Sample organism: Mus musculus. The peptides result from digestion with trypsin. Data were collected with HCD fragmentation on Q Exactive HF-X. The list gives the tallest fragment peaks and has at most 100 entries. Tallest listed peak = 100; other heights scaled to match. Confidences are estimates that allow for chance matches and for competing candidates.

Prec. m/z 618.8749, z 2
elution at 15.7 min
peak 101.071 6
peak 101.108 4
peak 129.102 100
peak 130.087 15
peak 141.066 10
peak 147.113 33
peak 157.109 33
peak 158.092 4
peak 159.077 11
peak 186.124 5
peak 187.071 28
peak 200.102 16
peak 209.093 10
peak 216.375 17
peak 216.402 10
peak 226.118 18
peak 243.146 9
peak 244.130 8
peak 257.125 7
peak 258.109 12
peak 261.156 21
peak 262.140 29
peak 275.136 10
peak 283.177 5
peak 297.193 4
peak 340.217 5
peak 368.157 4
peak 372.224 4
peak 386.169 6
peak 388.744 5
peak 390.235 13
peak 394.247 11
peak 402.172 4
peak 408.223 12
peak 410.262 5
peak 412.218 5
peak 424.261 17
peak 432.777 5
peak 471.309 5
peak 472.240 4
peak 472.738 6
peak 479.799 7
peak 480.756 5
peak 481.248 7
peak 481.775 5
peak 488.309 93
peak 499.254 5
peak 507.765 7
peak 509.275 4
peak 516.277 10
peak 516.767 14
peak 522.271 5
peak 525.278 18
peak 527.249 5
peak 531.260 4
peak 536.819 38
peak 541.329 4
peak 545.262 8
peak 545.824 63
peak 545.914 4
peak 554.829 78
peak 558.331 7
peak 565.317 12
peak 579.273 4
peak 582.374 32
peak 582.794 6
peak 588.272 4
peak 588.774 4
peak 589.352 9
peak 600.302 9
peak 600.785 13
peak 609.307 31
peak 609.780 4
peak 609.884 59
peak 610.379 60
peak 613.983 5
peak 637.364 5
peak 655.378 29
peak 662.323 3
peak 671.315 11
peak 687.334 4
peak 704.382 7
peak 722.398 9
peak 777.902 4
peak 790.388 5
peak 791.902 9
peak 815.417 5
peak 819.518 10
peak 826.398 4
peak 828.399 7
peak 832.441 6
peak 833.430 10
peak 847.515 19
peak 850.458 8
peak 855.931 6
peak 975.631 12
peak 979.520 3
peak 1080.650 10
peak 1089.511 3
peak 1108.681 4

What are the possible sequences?
RPVTKPPAKDK
Chance of being right: 99%
Close rivals: -

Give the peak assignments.
101.108 (immonium K), 129.102 (y(1)-H2O), 130.087 (y(1)-NH3), 147.113 (y(1)), 244.130 (y(2)-H2O), 262.140 (y(2)), 283.177 (b(5)-NH3²⁺), 297.193 (internal PAK), 340.217 (b(6)²⁺), 372.224 (y(3)-H2O), 388.744 (b(7)²⁺), 390.235 (y(3)), 394.247 (internal KPPA), 412.218 (internal PAKD), 424.261 (b(8)²⁺), 479.799 (b(9)-NH3²⁺), 488.309 (b(9)²⁺), 509.275 (internal PPAKD), 536.819 (b(10)-H2O²⁺), 545.824 (b(10)²⁺), 582.374 (b(5)), 637.364 (y(6)-H2O), 655.378 (y(6)), 819.518 (a(8)), 847.515 (b(8)), 1080.650 (y(10))

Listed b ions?
b5, b6, b7, b8, b9 and b10.

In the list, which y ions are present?
y1, y2, y3, y6 and y10.

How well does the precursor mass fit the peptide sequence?
The error is +0.2 ppm, given a calculated m/z of 618.8748.